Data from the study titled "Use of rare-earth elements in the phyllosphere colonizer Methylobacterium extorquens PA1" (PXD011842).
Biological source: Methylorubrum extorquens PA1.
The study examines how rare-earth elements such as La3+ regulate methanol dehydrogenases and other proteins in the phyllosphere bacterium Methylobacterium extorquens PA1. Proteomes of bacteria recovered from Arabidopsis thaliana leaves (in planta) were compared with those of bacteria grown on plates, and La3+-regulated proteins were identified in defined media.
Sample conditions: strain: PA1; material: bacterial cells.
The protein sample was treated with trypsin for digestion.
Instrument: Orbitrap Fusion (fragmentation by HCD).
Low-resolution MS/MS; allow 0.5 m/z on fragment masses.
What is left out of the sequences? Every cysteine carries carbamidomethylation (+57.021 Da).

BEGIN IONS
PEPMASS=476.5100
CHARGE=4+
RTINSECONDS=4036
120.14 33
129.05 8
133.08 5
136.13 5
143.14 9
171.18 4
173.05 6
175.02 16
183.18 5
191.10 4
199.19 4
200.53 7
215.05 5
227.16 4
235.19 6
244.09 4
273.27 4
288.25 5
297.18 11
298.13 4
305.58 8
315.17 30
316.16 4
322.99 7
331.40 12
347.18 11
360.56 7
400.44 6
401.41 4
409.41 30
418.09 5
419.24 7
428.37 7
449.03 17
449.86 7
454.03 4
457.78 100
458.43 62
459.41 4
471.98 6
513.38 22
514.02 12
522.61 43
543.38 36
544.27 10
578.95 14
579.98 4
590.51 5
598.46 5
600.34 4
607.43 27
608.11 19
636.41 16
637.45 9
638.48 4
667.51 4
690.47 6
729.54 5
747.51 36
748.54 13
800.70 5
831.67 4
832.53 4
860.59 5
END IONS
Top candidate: SRAIDFGIEPPLFERR
Estimated confidence: confident, 99%
Modifications: none | Share of listed intensity explained: 58% | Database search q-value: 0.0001 | Residues the ladder does not order: S1-R2, P11-L12, F13-E14
Peak identities: y7++ 457.78, y8++ 522.61, b5 543.38, b7 747.51, F immonium 120.14, y6++ 409.41, b3 315.17, y4 607.43, y8-H2O++ 513.38, y1 175.02, y9++ 578.95, b7 isotope 748.54, y2 331.40, b3-H2O 297.18, b5 isotope 544.27, b4 428.37, b6 690.47, b8 860.59, b2-NH3 227.16, b2 244.09